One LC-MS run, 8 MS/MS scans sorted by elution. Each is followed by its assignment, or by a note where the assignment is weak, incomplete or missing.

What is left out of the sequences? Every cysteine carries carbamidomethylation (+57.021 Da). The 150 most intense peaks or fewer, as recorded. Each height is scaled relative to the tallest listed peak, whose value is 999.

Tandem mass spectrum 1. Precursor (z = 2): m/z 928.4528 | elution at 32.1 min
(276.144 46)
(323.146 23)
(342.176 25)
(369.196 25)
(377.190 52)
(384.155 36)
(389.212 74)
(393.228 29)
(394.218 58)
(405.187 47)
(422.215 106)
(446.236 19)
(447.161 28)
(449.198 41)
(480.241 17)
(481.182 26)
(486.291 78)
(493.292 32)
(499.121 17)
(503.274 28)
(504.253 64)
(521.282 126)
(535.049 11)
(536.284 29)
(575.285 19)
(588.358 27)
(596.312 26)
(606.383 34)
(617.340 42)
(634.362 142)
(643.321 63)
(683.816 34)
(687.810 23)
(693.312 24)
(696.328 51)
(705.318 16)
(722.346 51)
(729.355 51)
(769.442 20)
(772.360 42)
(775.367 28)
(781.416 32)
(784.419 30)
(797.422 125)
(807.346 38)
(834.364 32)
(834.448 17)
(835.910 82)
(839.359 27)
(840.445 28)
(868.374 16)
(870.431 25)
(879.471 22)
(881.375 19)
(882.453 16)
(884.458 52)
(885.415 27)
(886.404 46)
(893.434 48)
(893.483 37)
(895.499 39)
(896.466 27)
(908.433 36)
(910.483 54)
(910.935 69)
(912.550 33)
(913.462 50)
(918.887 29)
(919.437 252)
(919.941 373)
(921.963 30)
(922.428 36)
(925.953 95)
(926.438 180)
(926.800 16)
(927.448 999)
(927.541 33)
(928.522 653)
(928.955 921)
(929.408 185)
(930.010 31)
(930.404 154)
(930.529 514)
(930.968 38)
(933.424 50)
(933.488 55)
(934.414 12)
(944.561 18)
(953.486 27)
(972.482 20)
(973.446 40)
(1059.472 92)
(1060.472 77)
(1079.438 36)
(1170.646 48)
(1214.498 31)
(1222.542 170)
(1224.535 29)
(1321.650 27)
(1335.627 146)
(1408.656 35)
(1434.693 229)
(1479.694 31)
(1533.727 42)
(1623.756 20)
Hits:
* QGHVVIYSSYGEFQNK - 99%
Order not fixed by the main ion series: Q1-G2, G11-E12, Q14-K16
Ion assignments:
mz,ion
323.146,b3
389.212,y3
394.218,a4
405.187,b4-NH3
422.215,b4
503.274,b5-H2O
504.253,b5-NH3
521.282,b5
536.284,y4
617.340,b6-NH3
634.362,b6
705.318,y6-NH3
722.346,y6
797.422,b7
835.910,y14++
868.374,y7-NH3
884.458,b8
885.415,y7
919.437,p-H2O++
919.941,p-NH3++
953.486,b9-H2O
1059.472,y9
1060.472,y9 M+1
1222.542,y10
1335.627,y11
1434.693,y12
1533.727,y13

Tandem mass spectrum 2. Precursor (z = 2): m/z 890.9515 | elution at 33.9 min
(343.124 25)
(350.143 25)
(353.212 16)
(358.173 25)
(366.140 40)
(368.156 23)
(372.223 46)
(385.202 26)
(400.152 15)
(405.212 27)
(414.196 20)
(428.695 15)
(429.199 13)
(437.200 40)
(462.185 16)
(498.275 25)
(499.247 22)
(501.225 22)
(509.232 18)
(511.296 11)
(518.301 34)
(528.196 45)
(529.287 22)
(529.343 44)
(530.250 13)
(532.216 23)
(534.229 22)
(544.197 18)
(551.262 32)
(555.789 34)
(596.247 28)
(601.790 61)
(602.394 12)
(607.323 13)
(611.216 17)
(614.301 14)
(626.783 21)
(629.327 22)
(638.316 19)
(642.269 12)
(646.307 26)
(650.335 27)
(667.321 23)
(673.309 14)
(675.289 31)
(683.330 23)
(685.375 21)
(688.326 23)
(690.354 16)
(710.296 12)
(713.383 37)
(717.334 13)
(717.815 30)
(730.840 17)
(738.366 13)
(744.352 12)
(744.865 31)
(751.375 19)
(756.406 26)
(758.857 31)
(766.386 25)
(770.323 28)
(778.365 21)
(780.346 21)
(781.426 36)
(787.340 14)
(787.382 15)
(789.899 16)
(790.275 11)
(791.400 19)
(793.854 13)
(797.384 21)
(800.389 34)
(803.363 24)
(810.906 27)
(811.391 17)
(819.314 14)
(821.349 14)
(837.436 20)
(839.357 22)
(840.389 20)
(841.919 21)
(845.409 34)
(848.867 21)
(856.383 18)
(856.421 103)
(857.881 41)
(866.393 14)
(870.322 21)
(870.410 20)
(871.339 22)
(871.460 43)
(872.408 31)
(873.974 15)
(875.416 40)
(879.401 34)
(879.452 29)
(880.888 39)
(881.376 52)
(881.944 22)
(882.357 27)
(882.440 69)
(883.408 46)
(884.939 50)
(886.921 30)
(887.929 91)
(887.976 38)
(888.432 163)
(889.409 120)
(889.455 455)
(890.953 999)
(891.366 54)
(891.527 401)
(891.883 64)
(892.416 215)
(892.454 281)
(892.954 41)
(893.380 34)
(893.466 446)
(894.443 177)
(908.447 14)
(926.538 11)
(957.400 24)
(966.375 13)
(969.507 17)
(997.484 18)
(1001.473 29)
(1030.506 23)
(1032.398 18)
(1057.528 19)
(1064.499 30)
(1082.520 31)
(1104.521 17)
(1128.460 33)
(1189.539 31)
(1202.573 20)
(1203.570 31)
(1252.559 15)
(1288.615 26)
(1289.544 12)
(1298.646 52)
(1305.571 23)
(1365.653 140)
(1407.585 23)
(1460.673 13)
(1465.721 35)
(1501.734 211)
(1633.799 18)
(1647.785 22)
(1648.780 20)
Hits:
* SLSKPWGEDHDLQLR - 90%
Order not fixed by the main ion series: S1-W6, E8-D9, H10-D11, Q13-R15
Ion assignments:
mz,ion
529.343,y4
626.783,b11++
683.330,b12++
738.366,y12-H2O++
756.406,b7
781.426,y6
881.944,p-H2O++
882.440,p-NH3++
890.953,p++
1064.499,y9-H2O
1082.520,y9
1252.559,b11
1365.653,b12

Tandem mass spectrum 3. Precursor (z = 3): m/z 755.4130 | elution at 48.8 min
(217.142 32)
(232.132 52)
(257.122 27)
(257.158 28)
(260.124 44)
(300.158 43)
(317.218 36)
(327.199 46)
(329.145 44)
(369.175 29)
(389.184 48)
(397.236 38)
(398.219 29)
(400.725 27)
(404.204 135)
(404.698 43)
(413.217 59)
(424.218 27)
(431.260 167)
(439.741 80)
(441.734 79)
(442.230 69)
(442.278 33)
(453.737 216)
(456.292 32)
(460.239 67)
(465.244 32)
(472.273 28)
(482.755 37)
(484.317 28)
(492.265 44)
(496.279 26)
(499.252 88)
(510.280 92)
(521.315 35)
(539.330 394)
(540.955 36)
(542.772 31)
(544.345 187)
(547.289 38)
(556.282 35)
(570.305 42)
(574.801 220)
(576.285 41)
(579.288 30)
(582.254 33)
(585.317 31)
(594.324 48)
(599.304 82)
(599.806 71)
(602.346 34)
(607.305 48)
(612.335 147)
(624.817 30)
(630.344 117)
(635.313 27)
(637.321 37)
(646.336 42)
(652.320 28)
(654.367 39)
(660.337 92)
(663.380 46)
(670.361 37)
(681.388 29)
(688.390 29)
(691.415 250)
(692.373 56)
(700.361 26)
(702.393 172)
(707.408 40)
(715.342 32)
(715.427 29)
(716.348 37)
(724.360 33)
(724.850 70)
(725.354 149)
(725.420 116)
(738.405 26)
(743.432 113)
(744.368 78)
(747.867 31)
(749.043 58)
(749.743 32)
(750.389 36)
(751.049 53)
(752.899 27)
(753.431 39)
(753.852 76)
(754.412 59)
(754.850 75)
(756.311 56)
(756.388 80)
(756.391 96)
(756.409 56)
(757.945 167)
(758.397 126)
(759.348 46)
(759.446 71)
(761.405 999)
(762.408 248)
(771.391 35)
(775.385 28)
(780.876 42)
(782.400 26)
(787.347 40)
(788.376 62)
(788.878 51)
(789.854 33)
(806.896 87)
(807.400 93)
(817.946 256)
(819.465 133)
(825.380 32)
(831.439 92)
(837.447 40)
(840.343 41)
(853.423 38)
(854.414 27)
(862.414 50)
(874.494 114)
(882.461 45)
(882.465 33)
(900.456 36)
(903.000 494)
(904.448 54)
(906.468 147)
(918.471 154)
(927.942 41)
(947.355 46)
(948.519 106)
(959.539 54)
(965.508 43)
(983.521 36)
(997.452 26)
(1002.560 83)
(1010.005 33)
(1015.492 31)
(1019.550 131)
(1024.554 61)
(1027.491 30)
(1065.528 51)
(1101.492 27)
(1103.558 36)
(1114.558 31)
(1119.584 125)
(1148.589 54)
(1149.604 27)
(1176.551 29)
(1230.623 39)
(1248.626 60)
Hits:
* SATSLGLLPSPSISDRPEIPAR - 90%
Order not fixed by the main ion series: S1-T3, P9-P11, S12-E18, I19-R22
Ion assignments:
mz,ion
232.132,a3
260.124,b3
329.145,b4-H2O
369.175,internal PSPS
456.292,y4
460.239,b5
499.252,b6-H2O
602.346,a7
612.335,b7-H2O
630.344,b7
725.420,b8-H2O
743.432,b8
749.743,p-NH3+++
752.899,y14-NH3++
761.405,y14++
817.946,y15++
831.439,b17-H2O++
874.494,y16++
903.000,y17++
959.539,y18++
1024.554,b11

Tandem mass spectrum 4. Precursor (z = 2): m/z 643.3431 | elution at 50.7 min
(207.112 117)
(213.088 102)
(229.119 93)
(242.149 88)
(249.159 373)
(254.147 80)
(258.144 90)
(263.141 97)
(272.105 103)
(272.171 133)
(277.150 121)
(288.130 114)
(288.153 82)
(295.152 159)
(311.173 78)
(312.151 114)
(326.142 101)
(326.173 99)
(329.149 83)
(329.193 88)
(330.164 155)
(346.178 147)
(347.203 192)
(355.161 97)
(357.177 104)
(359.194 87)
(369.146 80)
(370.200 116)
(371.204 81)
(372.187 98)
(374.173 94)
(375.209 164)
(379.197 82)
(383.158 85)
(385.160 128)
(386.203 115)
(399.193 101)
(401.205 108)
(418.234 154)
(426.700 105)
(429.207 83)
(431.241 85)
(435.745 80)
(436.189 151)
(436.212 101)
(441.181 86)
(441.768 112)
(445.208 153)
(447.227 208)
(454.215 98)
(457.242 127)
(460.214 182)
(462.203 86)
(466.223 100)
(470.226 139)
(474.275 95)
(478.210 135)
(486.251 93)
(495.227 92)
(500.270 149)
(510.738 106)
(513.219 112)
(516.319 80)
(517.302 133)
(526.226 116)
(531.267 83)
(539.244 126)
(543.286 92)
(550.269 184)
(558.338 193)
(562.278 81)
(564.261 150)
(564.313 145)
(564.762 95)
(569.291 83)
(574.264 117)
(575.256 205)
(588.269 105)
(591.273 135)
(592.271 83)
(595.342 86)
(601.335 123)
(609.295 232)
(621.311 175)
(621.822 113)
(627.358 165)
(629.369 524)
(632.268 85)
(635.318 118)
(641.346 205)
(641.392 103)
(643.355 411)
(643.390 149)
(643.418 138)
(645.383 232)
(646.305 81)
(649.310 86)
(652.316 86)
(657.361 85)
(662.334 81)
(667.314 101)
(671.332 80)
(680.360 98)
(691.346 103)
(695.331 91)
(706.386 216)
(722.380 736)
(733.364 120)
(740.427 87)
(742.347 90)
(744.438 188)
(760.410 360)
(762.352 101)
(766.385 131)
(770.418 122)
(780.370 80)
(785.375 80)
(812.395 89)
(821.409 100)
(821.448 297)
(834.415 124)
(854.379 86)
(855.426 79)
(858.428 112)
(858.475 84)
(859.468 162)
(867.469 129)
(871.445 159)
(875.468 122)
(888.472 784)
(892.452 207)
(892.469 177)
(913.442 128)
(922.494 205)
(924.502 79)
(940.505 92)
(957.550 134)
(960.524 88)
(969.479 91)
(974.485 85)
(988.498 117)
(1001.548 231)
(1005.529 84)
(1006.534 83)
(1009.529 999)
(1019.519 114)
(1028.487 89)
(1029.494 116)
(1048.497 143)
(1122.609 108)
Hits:
* YLSTVLFDATR - 99%
Order not fixed by the main ion series: F7-D8, A9-R11
Ion assignments:
mz,ion
249.159,a2
277.150,b2
288.153,internal STV
329.193,y3-H2O
346.178,b3-H2O
347.203,y3
445.208,y4-NH3
447.227,b4-H2O
609.295,y5
722.380,y6
821.448,y7
922.494,y8
1009.529,y9
1122.609,y10

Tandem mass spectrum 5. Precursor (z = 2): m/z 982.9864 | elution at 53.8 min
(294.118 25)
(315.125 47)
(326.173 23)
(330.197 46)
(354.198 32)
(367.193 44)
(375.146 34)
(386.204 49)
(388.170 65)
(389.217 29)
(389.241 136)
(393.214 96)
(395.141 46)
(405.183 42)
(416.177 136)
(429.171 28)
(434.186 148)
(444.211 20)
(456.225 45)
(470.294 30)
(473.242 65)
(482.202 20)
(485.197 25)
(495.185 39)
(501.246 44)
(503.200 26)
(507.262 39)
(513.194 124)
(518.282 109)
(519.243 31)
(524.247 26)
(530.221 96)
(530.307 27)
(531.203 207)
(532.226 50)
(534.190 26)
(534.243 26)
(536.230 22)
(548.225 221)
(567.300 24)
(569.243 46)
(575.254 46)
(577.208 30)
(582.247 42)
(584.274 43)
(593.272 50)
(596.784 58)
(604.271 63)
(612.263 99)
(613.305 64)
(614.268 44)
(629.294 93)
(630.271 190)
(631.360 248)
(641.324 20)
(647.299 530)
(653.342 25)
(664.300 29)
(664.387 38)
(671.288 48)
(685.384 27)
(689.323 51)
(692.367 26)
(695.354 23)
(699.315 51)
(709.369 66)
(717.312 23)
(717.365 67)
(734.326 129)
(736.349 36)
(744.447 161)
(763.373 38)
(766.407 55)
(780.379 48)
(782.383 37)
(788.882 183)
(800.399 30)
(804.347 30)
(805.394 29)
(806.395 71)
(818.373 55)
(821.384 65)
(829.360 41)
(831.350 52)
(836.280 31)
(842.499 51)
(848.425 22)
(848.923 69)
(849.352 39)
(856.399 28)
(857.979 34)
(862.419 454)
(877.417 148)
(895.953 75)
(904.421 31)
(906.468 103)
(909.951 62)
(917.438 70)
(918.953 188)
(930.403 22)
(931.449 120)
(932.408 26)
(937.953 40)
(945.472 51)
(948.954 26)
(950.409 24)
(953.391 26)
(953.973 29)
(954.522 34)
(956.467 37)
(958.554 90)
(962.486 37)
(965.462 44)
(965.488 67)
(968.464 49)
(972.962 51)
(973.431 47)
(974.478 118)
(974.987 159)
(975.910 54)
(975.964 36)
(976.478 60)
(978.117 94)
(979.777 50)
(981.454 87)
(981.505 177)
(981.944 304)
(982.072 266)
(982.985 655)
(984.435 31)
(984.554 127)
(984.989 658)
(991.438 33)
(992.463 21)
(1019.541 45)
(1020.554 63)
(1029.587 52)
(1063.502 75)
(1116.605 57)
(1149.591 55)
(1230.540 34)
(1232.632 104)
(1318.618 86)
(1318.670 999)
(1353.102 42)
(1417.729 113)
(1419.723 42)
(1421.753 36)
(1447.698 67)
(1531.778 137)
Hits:
* SSSATNVSDSADVILELEK - 99%
Order not fixed by the main ion series: S3-T5, D12-V13, L17-K19
Ion assignments:
mz,ion
315.125,b4-H2O
386.204,internal ATNV
389.241,y3
416.177,b5-H2O
434.186,b5
501.246,y4-NH3
518.282,y4
530.221,b6-H2O
531.203,b6-NH3
548.225,b6
629.294,b7-H2O
630.271,b7-NH3
631.360,y5
647.299,b7
709.369,y13++
717.312,b8-NH3
734.326,b8
744.447,y6
766.407,y14++
831.350,b9-H2O
849.352,b9
895.953,y17++
958.554,y8
974.478,p-NH3++
974.987,p-NH3++ M+1
982.985,p++
1029.587,y9
1116.605,y10
1318.670,y12
1417.729,y13
1447.698,b15
1531.778,y14

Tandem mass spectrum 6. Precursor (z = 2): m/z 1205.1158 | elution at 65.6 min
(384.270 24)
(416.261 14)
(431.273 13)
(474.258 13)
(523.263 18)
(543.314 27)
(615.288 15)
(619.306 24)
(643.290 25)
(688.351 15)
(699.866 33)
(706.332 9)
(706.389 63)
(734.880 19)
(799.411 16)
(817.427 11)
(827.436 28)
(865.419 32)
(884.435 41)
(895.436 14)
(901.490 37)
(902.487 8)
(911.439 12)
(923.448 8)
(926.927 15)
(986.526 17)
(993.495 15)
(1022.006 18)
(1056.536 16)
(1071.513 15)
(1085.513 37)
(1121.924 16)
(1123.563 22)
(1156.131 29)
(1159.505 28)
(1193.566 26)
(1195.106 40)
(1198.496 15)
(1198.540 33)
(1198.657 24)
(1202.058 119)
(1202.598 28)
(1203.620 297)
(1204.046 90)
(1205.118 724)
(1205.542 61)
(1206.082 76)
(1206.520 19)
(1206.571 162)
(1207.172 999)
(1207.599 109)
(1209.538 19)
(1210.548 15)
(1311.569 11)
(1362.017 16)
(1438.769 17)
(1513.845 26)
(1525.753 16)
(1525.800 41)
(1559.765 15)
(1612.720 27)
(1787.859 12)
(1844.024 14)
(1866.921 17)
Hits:
* EDVEAVQISGGPAGLEAELQQLR - 90%
Order not fixed by the main ion series: E1-V6, Q7-I8, P12-L15, E16-Q20, Q21-R23
Ion assignments:
mz,ion
416.261,y3
643.290,b6
884.435,b8
986.526,y8
1085.513,b11
1205.118,p++
1438.769,y14
1525.800,y15

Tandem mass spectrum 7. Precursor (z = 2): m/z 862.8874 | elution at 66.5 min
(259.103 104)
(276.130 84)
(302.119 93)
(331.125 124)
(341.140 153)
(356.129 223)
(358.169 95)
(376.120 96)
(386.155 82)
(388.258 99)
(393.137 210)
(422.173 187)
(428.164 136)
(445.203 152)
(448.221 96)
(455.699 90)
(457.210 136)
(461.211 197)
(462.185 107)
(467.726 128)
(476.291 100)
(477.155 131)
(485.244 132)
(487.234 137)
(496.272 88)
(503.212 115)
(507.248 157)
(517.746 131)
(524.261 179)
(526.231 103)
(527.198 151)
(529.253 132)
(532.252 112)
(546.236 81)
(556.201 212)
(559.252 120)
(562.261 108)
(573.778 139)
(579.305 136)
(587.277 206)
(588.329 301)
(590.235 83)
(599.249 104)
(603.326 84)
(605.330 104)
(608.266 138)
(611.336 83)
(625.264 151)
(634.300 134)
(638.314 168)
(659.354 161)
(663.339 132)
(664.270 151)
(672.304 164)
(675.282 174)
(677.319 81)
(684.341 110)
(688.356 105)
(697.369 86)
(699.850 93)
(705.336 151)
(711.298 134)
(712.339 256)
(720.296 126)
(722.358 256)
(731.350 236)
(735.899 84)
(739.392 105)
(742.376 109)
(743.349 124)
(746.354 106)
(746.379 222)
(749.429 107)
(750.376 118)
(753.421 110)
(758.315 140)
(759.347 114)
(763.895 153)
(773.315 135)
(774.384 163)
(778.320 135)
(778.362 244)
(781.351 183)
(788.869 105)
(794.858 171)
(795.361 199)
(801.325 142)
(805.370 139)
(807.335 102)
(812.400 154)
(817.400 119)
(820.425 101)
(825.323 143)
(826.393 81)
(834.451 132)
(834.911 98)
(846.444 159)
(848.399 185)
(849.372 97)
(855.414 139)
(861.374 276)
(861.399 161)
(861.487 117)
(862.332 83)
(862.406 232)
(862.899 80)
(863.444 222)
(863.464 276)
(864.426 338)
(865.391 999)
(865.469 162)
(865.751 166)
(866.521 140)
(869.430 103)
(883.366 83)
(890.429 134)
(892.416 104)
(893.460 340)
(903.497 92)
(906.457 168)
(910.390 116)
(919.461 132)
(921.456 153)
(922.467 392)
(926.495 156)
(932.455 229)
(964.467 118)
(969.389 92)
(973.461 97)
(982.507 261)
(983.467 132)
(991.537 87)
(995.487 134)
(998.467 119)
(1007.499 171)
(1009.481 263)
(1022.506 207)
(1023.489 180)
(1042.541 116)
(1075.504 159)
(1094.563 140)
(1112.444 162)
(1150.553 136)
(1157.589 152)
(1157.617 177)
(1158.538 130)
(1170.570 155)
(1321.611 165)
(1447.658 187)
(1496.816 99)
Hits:
* NYDYFEFLTPEMR - 90%
Order not fixed by the main ion series: N1-Y2, L8-T9, P10-R13
Ion assignments:
mz,ion
393.137,b3
532.252,y4
556.201,b4
746.379,y6
893.460,y7
1022.506,y8
1447.658,y11

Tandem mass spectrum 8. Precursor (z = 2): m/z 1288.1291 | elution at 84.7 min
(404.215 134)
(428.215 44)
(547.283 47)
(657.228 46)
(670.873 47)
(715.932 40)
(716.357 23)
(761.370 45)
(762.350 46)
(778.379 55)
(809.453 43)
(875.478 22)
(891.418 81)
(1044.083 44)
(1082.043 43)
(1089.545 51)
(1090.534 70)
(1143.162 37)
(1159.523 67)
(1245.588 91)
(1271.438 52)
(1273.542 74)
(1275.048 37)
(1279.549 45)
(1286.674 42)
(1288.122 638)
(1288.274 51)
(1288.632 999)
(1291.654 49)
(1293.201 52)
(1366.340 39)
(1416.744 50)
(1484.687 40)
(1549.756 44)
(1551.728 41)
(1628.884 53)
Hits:
* DMNIQDTEIVDLVSQIEEVEQK - 60%
* something else - 40%
Ion assignments:
mz,ion
404.215,y3
761.370,y6
1089.545,y9
1159.523,b10
1288.122,p++
1288.632,p++ M+1
1628.884,y14

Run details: Origin (species): Arabidopsis thaliana. Digestion: trypsin. Mass spectrometer: maXis.